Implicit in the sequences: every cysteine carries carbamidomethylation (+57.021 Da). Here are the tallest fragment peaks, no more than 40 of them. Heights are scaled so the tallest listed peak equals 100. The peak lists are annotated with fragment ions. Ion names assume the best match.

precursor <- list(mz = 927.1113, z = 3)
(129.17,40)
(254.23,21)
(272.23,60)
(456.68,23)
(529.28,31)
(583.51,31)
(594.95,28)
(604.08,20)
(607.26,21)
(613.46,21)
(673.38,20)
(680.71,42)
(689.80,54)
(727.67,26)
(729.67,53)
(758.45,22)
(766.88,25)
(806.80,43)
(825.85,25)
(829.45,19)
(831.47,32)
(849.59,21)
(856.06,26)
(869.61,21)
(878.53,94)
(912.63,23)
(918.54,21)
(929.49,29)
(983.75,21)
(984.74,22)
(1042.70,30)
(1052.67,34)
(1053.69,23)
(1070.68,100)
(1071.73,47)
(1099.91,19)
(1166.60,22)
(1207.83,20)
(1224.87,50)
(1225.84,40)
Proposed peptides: no confident match

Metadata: The sample analysed here came from Homo sapiens. Conditions of this sample: material: fresh frozen brain tissue; clinical group: glioblastoma multiforme. Source instrument: Orbitrap Fusion Lumos. Fragment masses are of low resolution, good to about 0.5 m/z.